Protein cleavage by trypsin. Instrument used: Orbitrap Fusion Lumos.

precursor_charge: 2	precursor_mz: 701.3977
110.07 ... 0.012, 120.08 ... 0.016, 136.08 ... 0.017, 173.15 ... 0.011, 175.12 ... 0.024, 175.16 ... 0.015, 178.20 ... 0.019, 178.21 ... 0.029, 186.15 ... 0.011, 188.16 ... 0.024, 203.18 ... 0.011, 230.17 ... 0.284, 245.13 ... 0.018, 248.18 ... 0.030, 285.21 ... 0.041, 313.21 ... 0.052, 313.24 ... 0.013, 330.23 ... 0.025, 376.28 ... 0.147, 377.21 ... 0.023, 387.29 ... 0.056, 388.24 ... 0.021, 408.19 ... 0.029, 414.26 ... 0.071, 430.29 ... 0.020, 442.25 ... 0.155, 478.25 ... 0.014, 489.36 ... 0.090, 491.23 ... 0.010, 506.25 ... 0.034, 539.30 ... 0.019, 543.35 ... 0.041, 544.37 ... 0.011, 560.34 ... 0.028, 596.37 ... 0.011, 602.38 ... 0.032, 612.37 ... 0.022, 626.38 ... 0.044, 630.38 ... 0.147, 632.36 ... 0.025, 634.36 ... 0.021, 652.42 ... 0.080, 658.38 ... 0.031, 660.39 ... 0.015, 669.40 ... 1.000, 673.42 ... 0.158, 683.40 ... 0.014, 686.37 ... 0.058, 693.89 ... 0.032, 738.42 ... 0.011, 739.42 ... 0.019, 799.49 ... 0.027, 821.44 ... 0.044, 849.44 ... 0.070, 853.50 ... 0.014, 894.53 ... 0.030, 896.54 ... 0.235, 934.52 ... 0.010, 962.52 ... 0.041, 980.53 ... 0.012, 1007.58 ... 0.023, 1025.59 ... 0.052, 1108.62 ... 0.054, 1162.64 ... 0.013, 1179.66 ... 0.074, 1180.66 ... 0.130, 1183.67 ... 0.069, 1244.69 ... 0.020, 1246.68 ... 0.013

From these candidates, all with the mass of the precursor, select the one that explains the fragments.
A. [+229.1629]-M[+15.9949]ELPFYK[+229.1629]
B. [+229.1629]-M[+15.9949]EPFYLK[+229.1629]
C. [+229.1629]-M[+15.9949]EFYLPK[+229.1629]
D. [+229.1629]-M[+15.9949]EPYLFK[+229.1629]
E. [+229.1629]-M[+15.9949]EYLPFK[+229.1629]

Choice B ([+229.1629]-M[+15.9949]EPFYLK[+229.1629]). The number of matched b and y ions is 5 for A, 8 for B, 5 for C, 6 for D and 5 for E.

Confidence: 99%
Explained peaks: y1 at 376.28, y2 at 489.36, y3 at 652.42, y4 at 799.49, y5 at 896.54, y6 at 1025.59, b1 at 377.21, b2 at 506.25, y6-H2O at 1007.58, b2-CH4SO at 442.25, b3-CH4SO at 539.30, b4-CH4SO at 686.37, b5-CH4SO at 849.44, b6-CH4SO at 962.52, a2 at 478.25, prec-CH4SO^2 at 669.40, imm F at 120.08, imm Y at 136.08, whole tag at 230.17